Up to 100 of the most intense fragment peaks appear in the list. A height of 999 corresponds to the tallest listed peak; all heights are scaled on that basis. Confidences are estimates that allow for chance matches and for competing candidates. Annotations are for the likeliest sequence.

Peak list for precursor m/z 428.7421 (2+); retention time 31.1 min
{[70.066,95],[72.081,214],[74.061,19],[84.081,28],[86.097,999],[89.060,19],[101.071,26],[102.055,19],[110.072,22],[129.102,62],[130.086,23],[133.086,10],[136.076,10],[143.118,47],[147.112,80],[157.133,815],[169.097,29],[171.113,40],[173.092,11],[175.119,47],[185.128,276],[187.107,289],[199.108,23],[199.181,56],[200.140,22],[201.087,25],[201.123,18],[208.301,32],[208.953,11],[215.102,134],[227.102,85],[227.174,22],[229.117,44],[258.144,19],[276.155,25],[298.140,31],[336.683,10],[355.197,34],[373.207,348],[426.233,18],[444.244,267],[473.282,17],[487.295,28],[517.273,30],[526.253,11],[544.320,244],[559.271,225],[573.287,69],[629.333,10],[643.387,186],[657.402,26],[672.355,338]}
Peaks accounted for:
ion	m/z
y(1) +K	147.11
y(2) +E	276.16
y(3) +P	373.21
y(4) +A	444.24
y(5) +D	559.27
y(6) +L	672.36
y(6)++	336.68
b(2) +AL	185.13
y(1)-H2O	129.10
y(1)-NH3	130.09
y(2)-H2O	258.14
y(3)-H2O	355.20
y(4)-H2O	426.23
a(2)	157.13
internal AP	169.10
internal PE-CO	199.11
internal LL-CO	199.18
internal LD-CO	201.12
internal PE	227.10
internal LL	227.17
internal LD	229.12
internal APE	298.14
Imm-P	70.07
Imm-K-NH3	84.08
Imm-L/I	86.10
Imm-E	102.06
Sequences that fit:
  ALLDAPEK (confidence 99%)
Modifications: none | Formula: C38H65N9O13 | Monoisotopic mass: 855.4702 Da | Error: -0.6 ppm | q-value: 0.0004 | Protein match: Glucose-6-phosphate isomerase (RAM_14265, A0A9R0NVF2) | Protein positions: 368-375 | Taxon: Amycolatopsis mediterranei

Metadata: The sample derives from Amycolatopsis mediterranei S699. The sample: material: cells. enzyme=trypsin. The instrument used was Q Exactive.